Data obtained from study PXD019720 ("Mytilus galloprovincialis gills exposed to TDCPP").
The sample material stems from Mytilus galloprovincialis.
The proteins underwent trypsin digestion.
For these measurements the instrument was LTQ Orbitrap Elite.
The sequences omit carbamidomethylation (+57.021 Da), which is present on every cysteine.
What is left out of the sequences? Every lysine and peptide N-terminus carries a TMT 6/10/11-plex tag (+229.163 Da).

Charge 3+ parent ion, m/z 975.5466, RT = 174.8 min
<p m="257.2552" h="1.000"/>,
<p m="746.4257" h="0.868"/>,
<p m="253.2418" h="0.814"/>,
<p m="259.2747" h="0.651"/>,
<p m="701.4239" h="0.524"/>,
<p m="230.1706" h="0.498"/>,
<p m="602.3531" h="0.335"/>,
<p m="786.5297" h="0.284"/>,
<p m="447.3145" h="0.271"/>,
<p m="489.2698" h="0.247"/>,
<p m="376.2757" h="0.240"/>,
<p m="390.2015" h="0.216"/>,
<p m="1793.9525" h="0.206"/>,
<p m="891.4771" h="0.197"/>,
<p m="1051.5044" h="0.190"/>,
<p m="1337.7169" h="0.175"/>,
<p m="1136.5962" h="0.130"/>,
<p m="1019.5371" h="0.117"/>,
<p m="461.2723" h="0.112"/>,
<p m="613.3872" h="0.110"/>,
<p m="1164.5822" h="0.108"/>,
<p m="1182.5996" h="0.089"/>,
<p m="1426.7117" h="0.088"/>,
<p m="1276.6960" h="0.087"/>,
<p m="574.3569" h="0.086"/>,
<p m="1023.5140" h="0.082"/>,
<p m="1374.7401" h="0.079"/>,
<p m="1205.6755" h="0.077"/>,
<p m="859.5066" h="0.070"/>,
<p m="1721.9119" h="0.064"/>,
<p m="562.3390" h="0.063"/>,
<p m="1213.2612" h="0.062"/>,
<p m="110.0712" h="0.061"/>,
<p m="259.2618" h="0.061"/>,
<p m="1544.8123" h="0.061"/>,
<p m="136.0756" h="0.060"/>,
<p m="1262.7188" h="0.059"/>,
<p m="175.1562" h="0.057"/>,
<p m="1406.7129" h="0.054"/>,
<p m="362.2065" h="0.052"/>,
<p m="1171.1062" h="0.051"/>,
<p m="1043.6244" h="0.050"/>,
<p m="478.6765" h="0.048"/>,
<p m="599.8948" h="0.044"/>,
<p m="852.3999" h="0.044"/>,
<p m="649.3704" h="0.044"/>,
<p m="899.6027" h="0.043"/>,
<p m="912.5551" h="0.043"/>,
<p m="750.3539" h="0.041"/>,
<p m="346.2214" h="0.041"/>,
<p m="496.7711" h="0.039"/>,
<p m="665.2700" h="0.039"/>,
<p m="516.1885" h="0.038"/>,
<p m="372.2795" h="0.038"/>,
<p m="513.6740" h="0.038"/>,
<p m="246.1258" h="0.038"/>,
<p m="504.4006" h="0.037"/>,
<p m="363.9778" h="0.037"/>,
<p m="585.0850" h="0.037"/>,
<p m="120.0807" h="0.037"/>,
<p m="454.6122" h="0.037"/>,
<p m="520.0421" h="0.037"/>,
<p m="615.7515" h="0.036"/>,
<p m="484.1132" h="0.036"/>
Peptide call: CVIVPLKTEMLYCIPSDAK - confident
Modified residues: only the fixed ones | Chemical formula: C123[13C]12H225N26[15N]3O35S3 | Precursor mass error: -0.5 ppm | Explained intensity: 43% | Bonds covered: 13 of 18 | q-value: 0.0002 | Species: Mytilus galloprovincialis | Precursor neutral mass: 2923.618 Da | Order not fixed by the main ion series: P5-E9, M10-L11
Matched peaks: 746.4257 is y5, 701.4239 is b4, 230.1706 is whole tag, 602.3531 is b3, 447.3145 is y2, 489.2698 is b2, 376.2757 is y1, 390.2015 is b1, 1019.5371 is y7, 461.2723 is a2, 1164.5822 is y8-H2O, 1182.5996 is y8, 1426.7117 is y10, 574.3569 is a3, 859.5066 is y6, 562.3390 is y3, 136.0756 is imm. Y, 362.2065 is a1, 649.3704 is y4